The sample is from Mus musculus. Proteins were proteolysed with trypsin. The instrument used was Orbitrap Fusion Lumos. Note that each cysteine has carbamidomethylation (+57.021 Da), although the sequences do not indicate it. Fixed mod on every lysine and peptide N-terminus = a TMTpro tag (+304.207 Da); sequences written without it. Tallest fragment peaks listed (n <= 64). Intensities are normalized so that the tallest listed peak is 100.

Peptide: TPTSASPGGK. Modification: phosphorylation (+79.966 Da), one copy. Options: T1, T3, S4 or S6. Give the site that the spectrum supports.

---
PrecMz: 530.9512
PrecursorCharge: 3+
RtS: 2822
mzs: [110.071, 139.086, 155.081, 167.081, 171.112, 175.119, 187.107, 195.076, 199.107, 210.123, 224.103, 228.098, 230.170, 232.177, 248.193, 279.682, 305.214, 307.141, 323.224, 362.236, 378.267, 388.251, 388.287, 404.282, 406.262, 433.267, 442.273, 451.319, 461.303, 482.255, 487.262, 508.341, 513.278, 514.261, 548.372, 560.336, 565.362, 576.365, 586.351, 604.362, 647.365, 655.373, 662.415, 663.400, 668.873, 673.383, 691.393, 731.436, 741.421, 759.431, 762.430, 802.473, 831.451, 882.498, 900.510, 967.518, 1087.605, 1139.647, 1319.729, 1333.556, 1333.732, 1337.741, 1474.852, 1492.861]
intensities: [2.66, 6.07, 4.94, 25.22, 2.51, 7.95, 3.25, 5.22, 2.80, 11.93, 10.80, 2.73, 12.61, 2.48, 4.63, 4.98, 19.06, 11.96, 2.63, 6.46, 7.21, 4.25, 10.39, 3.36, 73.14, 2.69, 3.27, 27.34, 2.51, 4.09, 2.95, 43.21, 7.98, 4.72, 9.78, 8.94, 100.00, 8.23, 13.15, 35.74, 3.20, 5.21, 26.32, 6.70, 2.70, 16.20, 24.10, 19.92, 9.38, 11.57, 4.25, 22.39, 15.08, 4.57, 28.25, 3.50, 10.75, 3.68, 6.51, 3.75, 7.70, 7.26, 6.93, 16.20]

The peptide is TPTSAS(+79.97)PGGK, with the modification on S6. Evidence: b4 at 691.393 and b5 at 762.430. Fits S6. Does not fit S4. b3 at 604.362, b4 at 691.393 and b5 at 762.430 will fit S6 but will not fit T3. Modification at S6 explains b1 at 406.262, b3 at 604.362 and b4 at 691.393; modification at T1 does not.

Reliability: near certain
Peaks accounted for: y1 (451.32) | y2 (508.34) | y3 (565.36) | y4 (662.42) | b1 (406.26) | b3 (604.36) | b4 (691.39) | b5 (762.43) | y5-H3PO4 (731.44) | y6-H3PO4 (802.47) | y9-H3PO4 (1087.61) | b3-H2O (586.35) | b4-H2O (673.38) | b6-H3PO4 (831.45) | a1 (378.27) | a3 (576.37) | a4 (663.40) | internal PG (155.08) | internal PT-CO (171.11) | internal PT (199.11) | cleaved tag (305.21)